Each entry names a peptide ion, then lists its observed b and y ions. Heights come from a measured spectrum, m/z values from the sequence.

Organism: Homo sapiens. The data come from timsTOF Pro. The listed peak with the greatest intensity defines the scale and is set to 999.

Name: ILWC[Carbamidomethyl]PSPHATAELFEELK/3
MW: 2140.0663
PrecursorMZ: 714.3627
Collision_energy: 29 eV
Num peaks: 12
227.1754 503 b2
389.2395 375 y3
413.2547 416 b3
531.7631 999 b9++
665.3505 389 y5
757.3702 731 b6
784.9014 429 y14++
864.9167 597 y15++
907.4771 241 y7
957.9564 677 y16++
1150.5990 221 y10
1287.6580 463 y11

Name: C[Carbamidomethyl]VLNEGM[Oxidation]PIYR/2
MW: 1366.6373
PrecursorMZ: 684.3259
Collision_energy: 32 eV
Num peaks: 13
260.1064 266 b2
338.1823 594 y2
373.1904 607 b3
487.2333 320 b4
548.3191 999 y4
616.2759 291 b5
673.2974 320 b6
695.3545 443 y5
752.3760 611 y6
820.3328 535 b7
881.4186 110 y7
995.4615 565 y8
1108.5455 97 y9

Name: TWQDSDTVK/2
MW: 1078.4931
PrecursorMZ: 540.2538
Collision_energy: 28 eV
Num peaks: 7
288.1343 999 b2
347.2289 255 y3
549.2878 300 y5
664.3148 95 y6
733.2787 345 b6
792.3734 455 y7
978.4527 555 y8

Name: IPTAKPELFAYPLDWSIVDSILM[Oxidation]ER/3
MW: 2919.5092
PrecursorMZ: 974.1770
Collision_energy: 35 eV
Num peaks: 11
451.1969 391 y3
511.3239 361 b5
534.8080 578 b10++
564.2810 692 y4
778.9216 439 b14++
845.4294 488 y14++
915.4772 632 b16++
978.4924 999 y8
1021.5535 608 b18++
1231.6721 397 b11
1235.6670 150 b22++

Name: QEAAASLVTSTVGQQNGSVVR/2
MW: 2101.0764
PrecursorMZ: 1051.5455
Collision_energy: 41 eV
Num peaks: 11
329.1456 999 b3
471.2198 290 b5
558.2518 359 b6
631.3522 683 y6
671.3359 222 b7
770.4043 384 b8
871.4520 435 b9
944.4908 452 y9
1043.5592 563 y10
1231.6389 743 y12
1431.7550 410 y14

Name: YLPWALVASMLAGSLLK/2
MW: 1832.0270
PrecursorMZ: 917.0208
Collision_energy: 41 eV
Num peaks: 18
260.1969 686 y2
277.1547 595 b2
373.2809 625 y3
374.2074 472 b3
517.3344 454 y5
588.3715 754 y6
631.3239 662 b5
701.4556 496 y7
744.4079 515 b6
832.4961 478 y8
843.4763 135 b7
914.5134 564 b8
919.5281 435 y9
990.5652 441 y10
1089.6337 564 y11
1202.7177 67 y12
1245.6700 227 b11
1273.7548 999 y13